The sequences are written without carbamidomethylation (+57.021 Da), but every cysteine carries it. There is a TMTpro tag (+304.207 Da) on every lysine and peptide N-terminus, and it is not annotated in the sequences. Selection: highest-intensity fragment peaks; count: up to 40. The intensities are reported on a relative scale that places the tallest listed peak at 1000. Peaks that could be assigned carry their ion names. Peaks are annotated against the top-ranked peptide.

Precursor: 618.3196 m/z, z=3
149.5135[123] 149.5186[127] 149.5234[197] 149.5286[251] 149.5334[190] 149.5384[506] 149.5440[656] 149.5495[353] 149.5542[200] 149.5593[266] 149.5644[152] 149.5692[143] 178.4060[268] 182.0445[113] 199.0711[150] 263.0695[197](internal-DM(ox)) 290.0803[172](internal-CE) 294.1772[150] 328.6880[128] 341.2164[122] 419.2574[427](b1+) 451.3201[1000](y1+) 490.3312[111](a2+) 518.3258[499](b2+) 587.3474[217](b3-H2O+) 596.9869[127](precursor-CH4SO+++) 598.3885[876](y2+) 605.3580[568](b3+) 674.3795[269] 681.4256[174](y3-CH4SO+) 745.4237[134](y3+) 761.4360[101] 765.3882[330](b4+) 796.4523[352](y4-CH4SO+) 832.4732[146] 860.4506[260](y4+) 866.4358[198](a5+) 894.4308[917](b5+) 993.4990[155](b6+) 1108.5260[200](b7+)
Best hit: NVSCEVDM(ox)FK (99%)
Formula: C67[13C]14H131N15[15N]4O25S2
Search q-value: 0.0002
Source protein: Polyribonucleotide nucleotidyltransferase 1, mitochondrial (PNPT1, Q8TCS8)
Precursor neutral mass: 1851.937 Da
Order not shown by the fragments: none

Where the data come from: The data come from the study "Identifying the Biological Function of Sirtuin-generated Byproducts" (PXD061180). Sample origin: Homo sapiens. Experimental condition: strain: HCT116; material: cell lysate; extract: soluble fraction after 48-58 °C heat gradient; multiplexed treatments: water control, O-acetyl-ADP-ribose, ADP-ribose, nicotinamide, NAD, AMP (1 mM each). The sample was digested using trypsin. Spectra were recorded on Orbitrap Fusion Lumos using HCD fragmentation.